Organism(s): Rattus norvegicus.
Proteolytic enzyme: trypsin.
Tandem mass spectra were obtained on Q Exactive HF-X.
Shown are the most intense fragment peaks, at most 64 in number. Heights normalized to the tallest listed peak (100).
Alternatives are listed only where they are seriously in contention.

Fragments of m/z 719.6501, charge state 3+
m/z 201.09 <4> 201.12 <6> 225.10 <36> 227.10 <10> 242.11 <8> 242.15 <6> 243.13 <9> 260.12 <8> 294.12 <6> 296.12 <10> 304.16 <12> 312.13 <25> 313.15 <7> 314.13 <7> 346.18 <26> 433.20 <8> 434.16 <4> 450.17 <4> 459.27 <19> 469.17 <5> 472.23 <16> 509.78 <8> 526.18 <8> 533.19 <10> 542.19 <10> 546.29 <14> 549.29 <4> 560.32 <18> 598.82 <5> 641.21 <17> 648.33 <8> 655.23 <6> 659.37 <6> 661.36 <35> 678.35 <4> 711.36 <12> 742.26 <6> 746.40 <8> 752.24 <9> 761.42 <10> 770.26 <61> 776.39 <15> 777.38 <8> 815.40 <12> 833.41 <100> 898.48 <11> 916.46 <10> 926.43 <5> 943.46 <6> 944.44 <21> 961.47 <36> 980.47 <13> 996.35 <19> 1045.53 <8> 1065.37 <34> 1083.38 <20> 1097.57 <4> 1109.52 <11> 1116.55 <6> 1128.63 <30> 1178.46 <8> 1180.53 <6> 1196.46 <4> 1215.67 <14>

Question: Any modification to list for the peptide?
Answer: No.

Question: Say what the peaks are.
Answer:
y_3+ 346.18
y_4+ 459.27
y_5+ 560.32
y_6+ 661.36
y_7+ 776.39
y_8+ 833.41
y_9+ 961.47
b_5+ 526.18
b_6+ 641.21
b_7+ 770.26
b_8++ 434.16
b_9+ 996.35
b_10+ 1083.38
b_10++ 542.19
b_11+ 1196.46
y_8-H2O+ 815.40
y_9-H2O+ 943.46
y_9-NH3+ 944.44
y_9-H2O++ 472.23
b_7-H2O+ 752.24
b_10-H2O+ 1065.37
b_10-H2O++ 533.19
b_11-H2O+ 1178.46
a_7+ 742.26
int EP 227.10
int LQ 242.15

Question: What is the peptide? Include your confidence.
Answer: DGESHDEPESLQGDTTLGNR
Est. probability: 99%
Runners-up: none in contention